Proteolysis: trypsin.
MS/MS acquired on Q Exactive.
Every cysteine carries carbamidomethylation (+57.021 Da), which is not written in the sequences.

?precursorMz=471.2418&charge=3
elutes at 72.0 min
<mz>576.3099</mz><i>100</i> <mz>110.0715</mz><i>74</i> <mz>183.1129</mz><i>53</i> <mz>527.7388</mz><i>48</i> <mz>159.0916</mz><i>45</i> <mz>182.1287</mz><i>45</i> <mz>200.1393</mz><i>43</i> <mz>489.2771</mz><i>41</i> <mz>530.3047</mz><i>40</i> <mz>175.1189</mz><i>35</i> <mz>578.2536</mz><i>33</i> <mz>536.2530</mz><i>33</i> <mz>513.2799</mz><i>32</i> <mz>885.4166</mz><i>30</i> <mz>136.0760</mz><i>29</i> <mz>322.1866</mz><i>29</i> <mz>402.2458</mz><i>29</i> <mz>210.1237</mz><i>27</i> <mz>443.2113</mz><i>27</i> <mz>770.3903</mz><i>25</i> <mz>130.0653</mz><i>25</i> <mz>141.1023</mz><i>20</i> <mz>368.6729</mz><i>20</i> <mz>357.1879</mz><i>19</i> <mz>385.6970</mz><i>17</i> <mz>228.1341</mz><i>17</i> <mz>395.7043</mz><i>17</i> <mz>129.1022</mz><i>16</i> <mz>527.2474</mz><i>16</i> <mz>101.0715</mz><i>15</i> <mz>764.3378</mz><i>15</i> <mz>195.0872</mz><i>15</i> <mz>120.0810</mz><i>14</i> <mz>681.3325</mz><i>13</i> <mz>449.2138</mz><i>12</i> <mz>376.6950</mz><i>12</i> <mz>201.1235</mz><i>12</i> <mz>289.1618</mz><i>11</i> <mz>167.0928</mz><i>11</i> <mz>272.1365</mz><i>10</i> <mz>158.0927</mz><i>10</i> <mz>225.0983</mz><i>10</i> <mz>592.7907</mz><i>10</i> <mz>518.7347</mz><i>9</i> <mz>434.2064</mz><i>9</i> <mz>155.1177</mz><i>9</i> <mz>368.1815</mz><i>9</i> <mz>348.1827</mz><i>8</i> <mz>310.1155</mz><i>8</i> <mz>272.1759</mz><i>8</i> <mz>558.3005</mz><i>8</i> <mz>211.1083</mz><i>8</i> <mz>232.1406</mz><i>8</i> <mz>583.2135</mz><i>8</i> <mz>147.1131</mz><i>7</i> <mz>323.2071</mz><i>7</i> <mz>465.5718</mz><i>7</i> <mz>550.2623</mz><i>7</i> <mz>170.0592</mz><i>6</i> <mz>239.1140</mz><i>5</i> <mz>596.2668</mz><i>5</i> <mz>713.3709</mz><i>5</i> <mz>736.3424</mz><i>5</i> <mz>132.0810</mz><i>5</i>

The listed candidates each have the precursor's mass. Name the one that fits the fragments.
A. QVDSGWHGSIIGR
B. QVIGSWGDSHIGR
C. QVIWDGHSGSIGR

C = QVIWDGHSGSIGR.

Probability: 98%
Assignments: 175.1189 [y1], 232.1406 [y2], 489.2771 [y5], 576.3099 [y6], 713.3709 [y7], 357.1879 [y7^2+], 770.3903 [y8], 385.6970 [y8^2+], 885.4166 [y9], 443.2113 [y9^2+], 536.2530 [y10^2+], 592.7907 [y11^2+], 228.1341 [b2], 158.0927 [y1-NH3], 558.3005 [y6-H2O], 348.1827 [y7-H2O^2+], 376.6950 [y8-H2O^2+], 434.2064 [y9-H2O^2+], 527.2474 [y10-H2O^2+], 527.7388 [y10-NH3^2+], 210.1237 [b2-H2O], 211.1083 [b2-NH3], 323.2071 [b3-H2O], 681.3325 [b6-H2O], 101.0715 [a1], 200.1393 [a2], 167.0928 [int(GH-CO)], 183.1129 [int(SI-H2O)], 195.0872 [int(GH)], 201.1235 [int(SI)], 225.0983 [int(HS)], 310.1155 [int(DGH)], 110.0715 [imm. H], 159.0916 [imm. W]